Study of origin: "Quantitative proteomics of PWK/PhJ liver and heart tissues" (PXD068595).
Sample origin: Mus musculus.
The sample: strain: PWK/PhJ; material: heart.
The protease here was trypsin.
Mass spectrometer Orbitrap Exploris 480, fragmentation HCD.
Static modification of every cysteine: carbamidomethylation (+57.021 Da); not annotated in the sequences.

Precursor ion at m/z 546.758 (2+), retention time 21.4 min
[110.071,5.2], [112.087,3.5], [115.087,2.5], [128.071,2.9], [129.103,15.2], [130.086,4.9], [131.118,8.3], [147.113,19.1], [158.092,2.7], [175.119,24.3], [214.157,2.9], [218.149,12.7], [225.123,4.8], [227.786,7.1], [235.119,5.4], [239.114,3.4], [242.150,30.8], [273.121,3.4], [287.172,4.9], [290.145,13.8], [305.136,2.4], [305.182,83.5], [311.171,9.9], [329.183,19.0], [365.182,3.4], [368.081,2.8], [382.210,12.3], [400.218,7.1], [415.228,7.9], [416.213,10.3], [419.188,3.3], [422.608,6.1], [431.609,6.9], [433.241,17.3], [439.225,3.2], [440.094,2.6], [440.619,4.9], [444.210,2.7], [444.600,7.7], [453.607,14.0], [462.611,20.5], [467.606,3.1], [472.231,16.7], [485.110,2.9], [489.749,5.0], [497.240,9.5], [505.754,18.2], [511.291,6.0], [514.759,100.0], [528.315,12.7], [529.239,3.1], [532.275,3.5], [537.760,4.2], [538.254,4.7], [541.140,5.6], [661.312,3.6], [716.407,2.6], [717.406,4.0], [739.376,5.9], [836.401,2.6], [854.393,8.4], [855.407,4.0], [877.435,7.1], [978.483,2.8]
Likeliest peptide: QM[Oxidation]RELEDR
Conf.: high, 90%
PTMs: oxidation on M2 | Formula: C42H73N15O17S | Matched intensity: 25% | Cleavages seen: 5 of 7 | Source protein: Desmin (Des, P31001) | Position in protein: 347-354 | Species: Mus musculus
Marked peaks: 514.759 precursor-CH4SO++, 175.119 y(1)+, 290.145 y(2)+, 739.376 b(6)-CH4SO+, 661.312 y(5)+, 532.275 y(4)+, 112.087 immonium R-NH3, 273.121 y(2)-NH3+, 419.188 y(3)+, 158.092 y(1)-NH3+